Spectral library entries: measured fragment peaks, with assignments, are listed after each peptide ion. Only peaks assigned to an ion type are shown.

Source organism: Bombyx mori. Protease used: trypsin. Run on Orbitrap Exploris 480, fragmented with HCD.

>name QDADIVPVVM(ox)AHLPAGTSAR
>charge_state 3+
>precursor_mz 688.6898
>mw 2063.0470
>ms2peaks
158.094	0.10 = y1-NH3
175.119	0.66 = y1
216.098	0.17 = a2
226.083	0.16 = b2-H2O
227.066	0.11 = b2-NH3
244.094	0.46 = b2
296.198	0.16 = internal VPV
297.121	0.10 = b3-H2O
300.156	0.11 = internal ADI
315.130	0.15 = b3
412.146	0.20 = b4-H2O
413.132	0.38 = b4-NH3
430.156	0.11 = b4
613.822	0.13 = y12++
614.324	0.19 = y12++ iso1
624.298	0.15 = b6-H2O
659.350	1.00 = y7
679.884	0.35 = y14-CH4SO++
711.881	0.43 = y14++
761.416	0.12 = y15++
772.427	0.29 = y8
909.497	0.23 = y9
980.526	0.22 = y10
1063.564	0.14 = y11-CH4SO
Posterior probability: 0.99

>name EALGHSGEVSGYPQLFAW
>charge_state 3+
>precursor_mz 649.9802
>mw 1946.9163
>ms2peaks
159.092	0.33 = immonium W
173.093	0.05 = a2
187.087	0.04 = y1-H2O
191.118	0.06 = internal FA-CO
198.124	0.13 = internal PQ-CO
201.087	0.04 = b2
205.098	0.79 = y1
219.113	0.04 = internal FA
226.119	1.00 = internal PQ
233.165	0.06 = internal LF-CO
261.160	0.07 = internal LF
276.135	0.37 = y2
339.203	0.31 = internal PQL
486.274	0.06 = internal PQLF
490.238	0.04 = b5-H2O
503.735	0.03 = b11-H2O++
508.251	0.06 = b5
557.306	0.04 = internal PQLFA
577.276	0.05 = b6-H2O
595.283	0.05 = b6
634.297	0.05 = b7-H2O
652.305	0.04 = b7
761.401	0.04 = y6
763.340	0.19 = b8-H2O
781.351	0.17 = b8
862.408	0.09 = b9-H2O
874.423	0.07 = y16++
880.417	0.13 = b9
949.440	0.05 = b10-H2O
967.451	0.05 = b10
1006.462	0.19 = b11-H2O
1024.476	0.28 = b11
1159.545	0.14 = a12
1169.528	0.17 = b12-H2O
1187.535	0.54 = b12
Posterior probability: 0.99